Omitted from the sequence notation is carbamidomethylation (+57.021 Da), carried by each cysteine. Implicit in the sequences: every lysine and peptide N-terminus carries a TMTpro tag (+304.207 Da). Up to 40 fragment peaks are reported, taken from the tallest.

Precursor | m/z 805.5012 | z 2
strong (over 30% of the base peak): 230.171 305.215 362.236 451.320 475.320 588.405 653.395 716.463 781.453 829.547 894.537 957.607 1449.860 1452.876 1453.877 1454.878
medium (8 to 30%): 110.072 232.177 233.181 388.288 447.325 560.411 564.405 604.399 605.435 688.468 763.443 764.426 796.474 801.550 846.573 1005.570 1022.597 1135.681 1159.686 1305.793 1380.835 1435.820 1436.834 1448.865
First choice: GLLQLQW(+15.99)K, probability 90%
Mods: oxidation on W7
Calculated monoisotopic mass: 1608.9849 Da
Share of listed intensity explained: 65%
Species: Homo sapiens
Measured neutral mass: 1608.988 Da
What each peak is:
m/z 305.215: whole tag
m/z 362.236: b1
m/z 447.325: a2
m/z 451.320: y1
m/z 475.320: b2
m/z 560.411: a3
m/z 588.405: b3
m/z 653.395: y2
m/z 688.468: a4
m/z 716.463: b4
m/z 763.443: y3-H2O
m/z 764.426: y3-NH3
m/z 781.453: y3
m/z 801.550: a5
m/z 829.547: b5
m/z 894.537: y4
m/z 957.607: b6
m/z 1005.570: y5-NH3
m/z 1022.597: y5
m/z 1135.681: y6
m/z 1159.686: b7

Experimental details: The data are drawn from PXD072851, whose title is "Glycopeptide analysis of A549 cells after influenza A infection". The proteins had been digested by trypsin. The data were collected using HCD fragmentation.